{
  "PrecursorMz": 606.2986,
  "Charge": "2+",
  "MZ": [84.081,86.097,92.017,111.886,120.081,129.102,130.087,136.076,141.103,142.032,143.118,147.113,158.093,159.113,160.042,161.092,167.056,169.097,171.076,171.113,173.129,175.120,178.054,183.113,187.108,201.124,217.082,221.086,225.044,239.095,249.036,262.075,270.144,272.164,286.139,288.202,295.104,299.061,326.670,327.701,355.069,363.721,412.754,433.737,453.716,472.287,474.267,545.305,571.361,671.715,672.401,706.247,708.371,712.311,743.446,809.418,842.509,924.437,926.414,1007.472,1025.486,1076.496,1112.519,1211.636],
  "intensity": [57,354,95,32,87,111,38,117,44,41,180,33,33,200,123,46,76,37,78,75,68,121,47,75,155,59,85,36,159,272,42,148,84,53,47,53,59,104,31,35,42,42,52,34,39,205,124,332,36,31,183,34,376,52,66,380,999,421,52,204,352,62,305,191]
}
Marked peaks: y1 +R 175.120, y2 +I 288.202, y3 +E(cam) 474.267, y4 +A 545.305, y5 +Y 708.371, y6 +T 809.418, y7 +D 924.437, y8 +T 1025.486, y9 +S 1112.519, b2 +VS 187.108, y1-NH3 158.093, y7-H2O^2 453.716, y8-H2O 1007.472, b2-H2O 169.097, b3-H2O 270.144, a2 159.113, internal-TD 217.082, immonium L/I 86.097, immonium Y 136.076
Possible identities:
1. VSTDTYAE(cam)IR	0.90
PTMs: carbamidomethylation on E8
Theoretical neutral mass: 1210.5830 Da
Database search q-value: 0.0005
Protein match: SusC-like TonB-dependent receptor (Fjoh_0403, A5FMY7)
Residues: 521-530
Species: Flavobacterium johnsoniae
Measured neutral mass: 1210.583 Da
Residues whose order the peaks leave open: none

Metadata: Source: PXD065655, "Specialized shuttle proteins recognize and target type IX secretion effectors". The sample analysed here came from Flavobacterium johnsoniae. Conditions of this sample: strain: CJ1827 (streptomycin-resistant derivative of ATCC 17061); material: cell lysate; medium: Casitone Yeast Extract (CYE); extract: anti-GFP co-immunoprecipitation after DSSO cross-linking. The enzyme used for digestion was trypsin. The spectra were recorded on Q Exactive Plus. Fragment m/z values are singly charged equivalents where a charge could be assigned, and as recorded otherwise.